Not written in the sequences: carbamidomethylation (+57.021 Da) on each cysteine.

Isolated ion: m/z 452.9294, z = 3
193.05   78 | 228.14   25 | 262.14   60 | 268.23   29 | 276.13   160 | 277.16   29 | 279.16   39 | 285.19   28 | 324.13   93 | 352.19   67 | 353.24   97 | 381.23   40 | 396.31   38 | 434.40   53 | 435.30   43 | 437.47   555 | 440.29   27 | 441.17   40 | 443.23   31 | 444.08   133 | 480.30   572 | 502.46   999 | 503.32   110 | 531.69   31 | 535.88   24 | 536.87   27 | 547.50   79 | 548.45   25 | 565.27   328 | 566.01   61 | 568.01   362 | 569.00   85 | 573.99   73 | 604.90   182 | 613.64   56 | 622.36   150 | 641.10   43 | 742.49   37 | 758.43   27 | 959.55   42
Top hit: INGIPAVEVHATK(+8)
P(correct): 0.90
Molecular formula: C54[13C]6H101N15[15N]2O18
Calculated mass: 1355.7652 Da
Share of listed intensity explained: 27%
Backbone bonds with an ion: 5 of 12
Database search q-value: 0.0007
Organism: Staphylococcus aureus
Neutral mass: 1355.766 Da
Stretches of unproven order: P5-A6, V7-K13
Assignments:
* 396.31 = y7²⁺
* 959.55 = y9
* 480.30 = y9²⁺
* 536.87 = y10²⁺
* 565.27 = y11²⁺
* 622.36 = y12²⁺
* 228.14 = b2
* 285.19 = b3
* 381.23 = b4-NH3
* 324.13 = b7-H2O²⁺

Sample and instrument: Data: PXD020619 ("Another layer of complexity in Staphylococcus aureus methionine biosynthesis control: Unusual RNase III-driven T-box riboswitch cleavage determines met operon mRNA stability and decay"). Sampled organism(s): Staphylococcus aureus subsp. aureus str. Newman. Protease used: trypsin. Fragmentation type: CID. Expect fragment mass errors of up to 0.5 m/z.